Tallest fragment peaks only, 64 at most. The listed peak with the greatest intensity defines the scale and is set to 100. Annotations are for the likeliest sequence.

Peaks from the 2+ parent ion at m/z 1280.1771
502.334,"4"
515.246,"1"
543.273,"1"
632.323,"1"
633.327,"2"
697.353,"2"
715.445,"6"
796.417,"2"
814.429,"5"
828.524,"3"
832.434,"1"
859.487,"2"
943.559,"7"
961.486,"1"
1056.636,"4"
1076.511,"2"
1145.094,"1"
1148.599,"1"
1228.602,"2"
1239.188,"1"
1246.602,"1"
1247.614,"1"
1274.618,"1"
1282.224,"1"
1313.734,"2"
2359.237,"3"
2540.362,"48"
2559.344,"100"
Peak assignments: 502.33 = y4; 515.25 = b6-H2O; 632.32 = b7; 715.45 = y7; 814.43 = b9-H2O; 828.52 = y8; 832.43 = b9; 943.56 = y9; 961.49 = b10; 1056.64 = y10; 1076.51 = b11; 1228.60 = b13-H2O; 1246.60 = b13; 1247.61 = b13 M+1; 1313.73 = y12; 2359.24 = y23; 2559.34 = parent
First choice: TVASSSVTVEDAVEQIDIGGVTLLR, probability 90%
Modifications: none
Molecular formula: C109H187N29O41
Mass error: -1.7 ppm
Intensity explained: 69%
Bond coverage: 11 of 24

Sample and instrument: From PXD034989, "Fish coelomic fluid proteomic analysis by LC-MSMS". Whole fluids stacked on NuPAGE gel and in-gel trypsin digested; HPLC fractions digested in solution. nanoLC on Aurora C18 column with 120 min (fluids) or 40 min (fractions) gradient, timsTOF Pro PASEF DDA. Cleaved with trypsin. Mass spectrometer used: timsTOF Pro.